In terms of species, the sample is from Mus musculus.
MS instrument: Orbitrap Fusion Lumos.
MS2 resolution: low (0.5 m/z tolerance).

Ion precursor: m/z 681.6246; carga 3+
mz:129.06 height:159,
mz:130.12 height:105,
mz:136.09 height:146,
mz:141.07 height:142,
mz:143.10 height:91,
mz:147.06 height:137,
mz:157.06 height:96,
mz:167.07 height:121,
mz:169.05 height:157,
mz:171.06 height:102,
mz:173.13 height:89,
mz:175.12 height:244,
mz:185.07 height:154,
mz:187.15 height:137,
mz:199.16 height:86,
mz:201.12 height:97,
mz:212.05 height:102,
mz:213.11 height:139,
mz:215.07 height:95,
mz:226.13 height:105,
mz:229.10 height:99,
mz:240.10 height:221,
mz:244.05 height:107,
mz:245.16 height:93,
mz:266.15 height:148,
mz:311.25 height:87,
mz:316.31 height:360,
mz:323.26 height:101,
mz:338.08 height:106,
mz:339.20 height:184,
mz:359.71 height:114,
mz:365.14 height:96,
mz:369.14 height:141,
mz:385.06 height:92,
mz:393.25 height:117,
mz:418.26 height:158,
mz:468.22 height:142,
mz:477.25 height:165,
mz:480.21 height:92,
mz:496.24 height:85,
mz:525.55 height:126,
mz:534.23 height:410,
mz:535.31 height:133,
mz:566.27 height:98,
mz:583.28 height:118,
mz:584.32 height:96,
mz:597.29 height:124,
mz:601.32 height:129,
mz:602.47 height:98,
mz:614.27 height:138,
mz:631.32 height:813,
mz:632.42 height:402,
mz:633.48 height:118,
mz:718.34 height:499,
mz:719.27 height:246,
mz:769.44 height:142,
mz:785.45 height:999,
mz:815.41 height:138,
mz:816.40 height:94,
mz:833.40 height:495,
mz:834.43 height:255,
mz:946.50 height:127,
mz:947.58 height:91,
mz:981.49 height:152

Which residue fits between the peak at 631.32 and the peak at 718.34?
Between the peaks lies a gap of 87.02, matching serine (S), for which the residue mass is 87.03.

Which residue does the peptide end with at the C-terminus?
Residue: arginine (R).

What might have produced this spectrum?
VAS(ph)VEEGDETLDSPGSQSR
Confidence in the match: 0.99

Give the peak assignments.
143.10,a2
157.06,y1-H2O
171.06,b2
175.12,y1
240.10,b3-H3PO4
316.31,y6++
338.08,b3
339.20,b4-H3PO4
359.71,y7++
468.22,b5-H3PO4
477.25,y4
534.23,y5
535.31,y5 M+1
566.27,b5
597.29,b6-H3PO4
614.27,y6-NH3 or b12-H3PO4++
631.32,y6
632.42,y6 M+1
718.34,y7
719.27,y7 M+1
815.41,y8-H2O
833.40,y8
834.43,y8 M+1
946.50,y9
947.58,y9 M+1

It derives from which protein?
1-phosphatidylinositol 4,5-bisphosphate phosphodiesterase eta-2 (Plch2, A2AP18), residues 674 to 692.